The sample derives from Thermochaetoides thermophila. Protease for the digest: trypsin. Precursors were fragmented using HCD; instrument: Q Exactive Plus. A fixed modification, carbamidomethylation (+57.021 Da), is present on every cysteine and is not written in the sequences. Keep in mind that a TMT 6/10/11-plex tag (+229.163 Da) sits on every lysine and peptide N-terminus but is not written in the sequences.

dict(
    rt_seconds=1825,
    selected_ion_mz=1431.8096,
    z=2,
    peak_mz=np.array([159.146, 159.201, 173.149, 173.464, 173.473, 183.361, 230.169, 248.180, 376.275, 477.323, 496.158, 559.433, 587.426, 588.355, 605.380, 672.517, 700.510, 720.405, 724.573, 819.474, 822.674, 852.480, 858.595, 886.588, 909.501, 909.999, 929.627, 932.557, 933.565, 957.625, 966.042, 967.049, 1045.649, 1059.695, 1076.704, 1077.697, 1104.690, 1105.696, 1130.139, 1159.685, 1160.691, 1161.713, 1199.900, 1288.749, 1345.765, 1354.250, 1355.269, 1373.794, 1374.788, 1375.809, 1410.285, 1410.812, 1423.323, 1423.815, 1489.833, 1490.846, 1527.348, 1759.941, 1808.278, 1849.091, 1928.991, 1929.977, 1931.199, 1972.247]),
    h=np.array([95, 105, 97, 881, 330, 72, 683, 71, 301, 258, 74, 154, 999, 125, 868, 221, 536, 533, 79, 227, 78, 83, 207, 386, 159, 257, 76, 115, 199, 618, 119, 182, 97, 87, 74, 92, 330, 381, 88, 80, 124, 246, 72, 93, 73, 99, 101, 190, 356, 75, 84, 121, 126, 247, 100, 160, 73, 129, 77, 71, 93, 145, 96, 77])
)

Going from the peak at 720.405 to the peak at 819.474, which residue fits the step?
The gap equals 99.069 and corresponds to valine (V), which has a residue mass of 99.068.

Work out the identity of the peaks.
- 376.275: y1
- 477.323: y2
- 605.380: y3
- 720.405: y4
- 819.474: y5
- 932.557: y6
- 1045.649: y7
- 1159.685: y8
- 1489.833: y12
- 587.426: b1
- 700.510: b2
- 886.588: b3
- 957.625: b4
- 1104.690: b5
- 1161.713: b6
- 1373.794: b8
- 852.480: b12²⁺
- 909.501: b13²⁺
- 966.042: b14²⁺
- 588.355: y3-NH3
- 559.433: a1
- 672.517: a2
- 858.595: a3
- 929.627: a4
- 1076.704: a5
- 230.169: cleaved tag
- 909.999: b13²⁺ 13C
- 1105.696: b5 13C
- 1490.846: y12 13C

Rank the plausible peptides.
- KIWAFGPDTTGANLLVDQTK (90%)

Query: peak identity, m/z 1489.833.
The signal at m/z 1489.833 is annotated y12: the last 12 residues (TTGANLLVDQTK), charge 1+.

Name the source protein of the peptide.
Elongation factor 2 (CTHT_0033570, G0S5T7, Chaetomium thermophilum), residues 634 to 653.

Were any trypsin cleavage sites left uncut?
After K1; 1 in total.